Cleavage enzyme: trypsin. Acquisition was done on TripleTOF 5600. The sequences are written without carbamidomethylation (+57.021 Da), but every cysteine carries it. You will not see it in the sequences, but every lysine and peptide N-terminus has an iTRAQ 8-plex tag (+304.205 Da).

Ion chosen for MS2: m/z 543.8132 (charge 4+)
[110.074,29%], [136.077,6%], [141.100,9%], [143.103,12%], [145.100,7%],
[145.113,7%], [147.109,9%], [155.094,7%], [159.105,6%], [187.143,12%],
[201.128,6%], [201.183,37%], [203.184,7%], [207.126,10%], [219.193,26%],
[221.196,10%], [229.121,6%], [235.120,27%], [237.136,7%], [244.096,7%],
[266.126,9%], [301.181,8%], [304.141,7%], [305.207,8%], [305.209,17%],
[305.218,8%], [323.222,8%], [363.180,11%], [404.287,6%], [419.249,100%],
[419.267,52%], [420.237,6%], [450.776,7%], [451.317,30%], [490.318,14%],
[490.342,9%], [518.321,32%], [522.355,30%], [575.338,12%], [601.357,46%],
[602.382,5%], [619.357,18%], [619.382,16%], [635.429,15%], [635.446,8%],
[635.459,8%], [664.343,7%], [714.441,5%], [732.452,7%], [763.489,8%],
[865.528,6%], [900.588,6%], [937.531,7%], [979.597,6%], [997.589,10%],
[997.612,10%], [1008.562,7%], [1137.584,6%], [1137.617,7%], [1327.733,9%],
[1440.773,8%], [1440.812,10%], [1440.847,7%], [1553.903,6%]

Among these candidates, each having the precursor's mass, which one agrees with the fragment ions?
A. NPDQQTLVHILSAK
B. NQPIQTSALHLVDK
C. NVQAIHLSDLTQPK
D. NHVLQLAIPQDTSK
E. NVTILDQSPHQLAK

E fits best. b and y ions matched in the spectrum: 3 for A, 2 for B, 3 for C, 2 for D and 13 for E.

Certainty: 0.99
Identified fragments: 363.180 PHQ internal, 419.249 b1, 450.776 y5^2+, 451.317 y1, 518.321 b2, 522.355 y2, 601.357 b3-H2O, 619.382 b3, 635.446 y3, 714.441 b4-H2O, 732.452 b4, 763.489 y4, 997.612 y6, 1327.733 y9, 1440.812 y10, 1553.903 y11